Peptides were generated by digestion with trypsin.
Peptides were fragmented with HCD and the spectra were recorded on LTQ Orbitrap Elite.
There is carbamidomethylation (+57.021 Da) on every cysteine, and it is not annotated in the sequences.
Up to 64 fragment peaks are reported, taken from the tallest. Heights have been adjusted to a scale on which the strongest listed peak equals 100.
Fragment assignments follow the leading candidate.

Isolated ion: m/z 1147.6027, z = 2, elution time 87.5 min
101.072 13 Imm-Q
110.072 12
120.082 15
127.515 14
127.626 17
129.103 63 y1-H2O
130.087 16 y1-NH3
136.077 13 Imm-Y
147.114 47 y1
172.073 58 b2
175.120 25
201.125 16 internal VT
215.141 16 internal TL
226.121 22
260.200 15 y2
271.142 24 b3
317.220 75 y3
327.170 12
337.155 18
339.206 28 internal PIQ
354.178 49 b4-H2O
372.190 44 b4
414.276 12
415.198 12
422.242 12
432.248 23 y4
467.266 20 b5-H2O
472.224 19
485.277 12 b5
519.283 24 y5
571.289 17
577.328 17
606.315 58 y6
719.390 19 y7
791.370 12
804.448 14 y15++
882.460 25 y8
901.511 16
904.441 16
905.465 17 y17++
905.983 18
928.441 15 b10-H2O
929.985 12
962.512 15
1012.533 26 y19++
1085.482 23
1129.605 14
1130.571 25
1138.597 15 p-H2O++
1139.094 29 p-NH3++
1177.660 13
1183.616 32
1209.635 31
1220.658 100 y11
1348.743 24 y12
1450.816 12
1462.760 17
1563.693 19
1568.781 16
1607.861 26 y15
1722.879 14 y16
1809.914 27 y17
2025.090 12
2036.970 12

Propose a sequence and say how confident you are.
GNVTLSDGTTKPIQYISSN[Deamidated]GLK
Confidence: very strong, 99%

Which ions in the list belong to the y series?
y1, y2, y3, y4, y5, y6, y7, y8, y11, y12, y15, y16, y17 and y19.

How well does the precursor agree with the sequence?
The deviation from the calculated m/z of 1147.5974 is +4.7 ppm.

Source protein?
Large ribosomal subunit protein bL28m (CAALFM_C203950WA, Q5AHG8), residues 186 to 207.